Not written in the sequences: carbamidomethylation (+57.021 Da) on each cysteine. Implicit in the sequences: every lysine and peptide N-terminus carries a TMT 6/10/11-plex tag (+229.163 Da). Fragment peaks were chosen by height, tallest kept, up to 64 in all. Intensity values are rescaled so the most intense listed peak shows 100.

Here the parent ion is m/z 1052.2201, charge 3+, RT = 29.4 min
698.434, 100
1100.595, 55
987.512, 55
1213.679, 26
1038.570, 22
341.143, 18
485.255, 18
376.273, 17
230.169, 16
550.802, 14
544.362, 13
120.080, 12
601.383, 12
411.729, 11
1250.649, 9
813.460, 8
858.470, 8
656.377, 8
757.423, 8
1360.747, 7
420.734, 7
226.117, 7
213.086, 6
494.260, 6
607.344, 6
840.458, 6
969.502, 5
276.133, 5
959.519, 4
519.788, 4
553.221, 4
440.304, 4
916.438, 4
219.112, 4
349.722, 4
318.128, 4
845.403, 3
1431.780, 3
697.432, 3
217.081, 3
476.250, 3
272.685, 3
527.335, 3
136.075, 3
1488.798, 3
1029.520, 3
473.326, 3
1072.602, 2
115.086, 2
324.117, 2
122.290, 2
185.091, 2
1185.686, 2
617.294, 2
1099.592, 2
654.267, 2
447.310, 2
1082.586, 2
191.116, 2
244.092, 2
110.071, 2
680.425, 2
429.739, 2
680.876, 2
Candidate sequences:
1. PLSETTELIFAGVSETPDPQDPGPAK (confidence 99%)
Chemical formula: C135[13C]8H226N30[15N]2O47
Monoisotopic mass: 3153.6487 Da
Mass error: -3.2 ppm
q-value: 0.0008
Residues the ladder does not order: P1-L2, V13-T16, P17-D18, P19-Q20
Peak assignments:
Imm-F: 120.080
PD-CO internal: 185.091
FA-CO internal: 191.116
PD internal: 213.086
SE internal: 217.081
FA internal: 219.112
PQ internal: 226.117
intact tag: 230.169
QD internal: 244.092
y3²⁺: 272.685
FAG internal: 276.133
SET internal: 318.128
DPQ internal: 341.143
y5²⁺: 349.722
y1: 376.273
b2: 440.304
y2: 447.310
y8²⁺: 519.788
b3: 527.335
y3: 544.362
PDPQD internal: 553.221
y4: 601.383
b4: 656.377
y5: 698.434
b5: 757.423
y6: 813.460
b6-H2O: 840.458
b6: 858.470
a7: 959.519
b7-H2O: 969.502
b7: 987.512
y8: 1038.570
a8: 1072.602
b8-H2O: 1082.586
b8: 1100.595
a9: 1185.686
b9: 1213.679
y10: 1250.649
b10: 1360.747
b11: 1431.780
b12: 1488.798

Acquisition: The proteins underwent trypsin digestion. MS2 fragmentation method: HCD.